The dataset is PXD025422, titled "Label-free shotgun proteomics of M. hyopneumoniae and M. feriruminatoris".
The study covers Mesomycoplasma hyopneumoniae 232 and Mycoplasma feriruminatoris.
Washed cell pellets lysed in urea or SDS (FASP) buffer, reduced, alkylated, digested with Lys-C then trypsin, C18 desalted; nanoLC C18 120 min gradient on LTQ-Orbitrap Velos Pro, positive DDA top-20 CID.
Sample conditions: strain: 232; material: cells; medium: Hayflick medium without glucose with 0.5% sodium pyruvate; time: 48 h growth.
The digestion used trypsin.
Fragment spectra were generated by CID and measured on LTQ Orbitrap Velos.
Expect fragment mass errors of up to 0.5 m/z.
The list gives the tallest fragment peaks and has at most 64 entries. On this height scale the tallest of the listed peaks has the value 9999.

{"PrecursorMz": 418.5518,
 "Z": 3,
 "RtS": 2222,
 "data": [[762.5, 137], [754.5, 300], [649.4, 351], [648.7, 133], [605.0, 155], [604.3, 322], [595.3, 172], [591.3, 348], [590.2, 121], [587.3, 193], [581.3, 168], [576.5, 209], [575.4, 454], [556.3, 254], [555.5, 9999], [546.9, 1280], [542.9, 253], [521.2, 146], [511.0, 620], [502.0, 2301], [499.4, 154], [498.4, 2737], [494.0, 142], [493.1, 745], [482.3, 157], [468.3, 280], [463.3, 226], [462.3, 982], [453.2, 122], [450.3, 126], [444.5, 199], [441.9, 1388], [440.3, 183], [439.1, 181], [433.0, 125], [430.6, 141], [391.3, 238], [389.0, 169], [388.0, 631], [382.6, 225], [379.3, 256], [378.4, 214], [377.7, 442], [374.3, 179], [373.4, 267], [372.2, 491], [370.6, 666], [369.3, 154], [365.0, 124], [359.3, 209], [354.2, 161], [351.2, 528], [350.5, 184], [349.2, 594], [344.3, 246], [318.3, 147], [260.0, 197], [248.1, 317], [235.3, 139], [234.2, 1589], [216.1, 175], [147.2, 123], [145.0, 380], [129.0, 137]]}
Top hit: GSNIKYELDSK (0.99)
Mods: none
Chemical formula: C54H88N14O20
Theoretical neutral mass: 1252.6299 Da
Precursor mass error: +2.9 ppm
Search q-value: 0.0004
From protein: Inorganic pyrophosphatase (ppa, Q5ZZT5)
Annotated peaks: 234.2 [y_2 +SK], 349.2 [y_3 +D], 462.3 [y_4 +L], 591.3 [y_5 +E], 754.5 [y_6 +Y], 377.7 [y_6 2+], 441.9 [y_7 2+ +K], 498.4 [y_8 2+ +I], 555.5 [y_9 2+ +N], 145.0 [b_2 +GS], 372.2 [b_4 +NI], 511.0 [b_9 2+], 502.0 [b_9-H2O 2+], 463.3 [y_4 isotope]